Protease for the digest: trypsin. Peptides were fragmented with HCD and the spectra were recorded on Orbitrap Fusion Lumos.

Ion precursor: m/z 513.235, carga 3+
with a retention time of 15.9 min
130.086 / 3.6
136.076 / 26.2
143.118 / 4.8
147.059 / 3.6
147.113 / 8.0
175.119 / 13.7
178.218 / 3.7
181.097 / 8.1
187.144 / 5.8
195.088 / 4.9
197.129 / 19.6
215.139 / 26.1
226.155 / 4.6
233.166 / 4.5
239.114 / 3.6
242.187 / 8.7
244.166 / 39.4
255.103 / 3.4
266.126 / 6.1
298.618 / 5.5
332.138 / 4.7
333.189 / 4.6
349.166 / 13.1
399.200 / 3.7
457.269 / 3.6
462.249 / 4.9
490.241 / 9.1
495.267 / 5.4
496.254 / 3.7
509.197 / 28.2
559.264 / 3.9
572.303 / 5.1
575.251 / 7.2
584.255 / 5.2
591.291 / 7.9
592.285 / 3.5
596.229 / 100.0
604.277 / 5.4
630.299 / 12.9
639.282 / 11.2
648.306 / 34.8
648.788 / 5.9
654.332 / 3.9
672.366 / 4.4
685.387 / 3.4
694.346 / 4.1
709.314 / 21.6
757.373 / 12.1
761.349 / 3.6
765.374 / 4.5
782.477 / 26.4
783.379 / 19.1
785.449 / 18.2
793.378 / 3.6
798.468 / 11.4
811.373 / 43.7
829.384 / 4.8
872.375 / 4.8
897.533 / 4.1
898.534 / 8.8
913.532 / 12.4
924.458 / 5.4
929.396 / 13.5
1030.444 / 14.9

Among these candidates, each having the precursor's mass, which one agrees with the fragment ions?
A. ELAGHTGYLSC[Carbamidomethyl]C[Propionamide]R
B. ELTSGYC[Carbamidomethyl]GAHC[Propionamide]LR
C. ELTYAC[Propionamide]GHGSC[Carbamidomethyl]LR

Answer: A
Ion types: b and y; matched: 12 for A, 2 for B and 2 for C.

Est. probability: 90%
Ion assignments: 136.08: imm Y; 175.12: y1+; 195.09: int. GH; 215.14: a2+; 239.11: int. HT; 255.10: y3++; 266.13: int. AGH; 298.62: y4++; 332.14: y2-NH3+; 349.17: y2+; 490.24: b5-H2O+; 509.20: y3+; 575.25: y9-H2O++; 584.26: y9++; 591.29: b6-H2O+; 596.23: y4+; 639.28: y11-H2O++; 648.31: b7-H2O+; 709.31: y5+; 811.37: b8-H2O+; 829.38: b8+; 872.38: y6+; 924.46: b9-H2O+; 929.40: y7+; 1030.44: y8+